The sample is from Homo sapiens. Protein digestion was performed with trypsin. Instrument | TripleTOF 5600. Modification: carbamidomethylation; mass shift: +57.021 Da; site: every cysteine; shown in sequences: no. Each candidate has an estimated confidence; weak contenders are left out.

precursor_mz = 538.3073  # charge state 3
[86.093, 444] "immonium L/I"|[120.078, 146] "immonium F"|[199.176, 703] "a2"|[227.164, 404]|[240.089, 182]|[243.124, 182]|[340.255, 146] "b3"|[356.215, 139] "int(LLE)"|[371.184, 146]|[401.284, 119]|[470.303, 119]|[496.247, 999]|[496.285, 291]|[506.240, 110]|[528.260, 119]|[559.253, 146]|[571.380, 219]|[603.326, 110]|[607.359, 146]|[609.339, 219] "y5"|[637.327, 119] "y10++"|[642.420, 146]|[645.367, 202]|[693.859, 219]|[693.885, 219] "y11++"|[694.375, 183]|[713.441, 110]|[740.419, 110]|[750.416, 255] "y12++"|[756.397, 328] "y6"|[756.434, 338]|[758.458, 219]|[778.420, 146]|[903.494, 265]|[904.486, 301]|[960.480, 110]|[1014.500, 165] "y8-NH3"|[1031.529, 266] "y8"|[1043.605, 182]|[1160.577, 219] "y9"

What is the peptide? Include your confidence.
ILLLEQFFLPHSR [very strong, 99%]

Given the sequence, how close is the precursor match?
The mass error is -8.4 ppm, as the calculated m/z is 538.3118.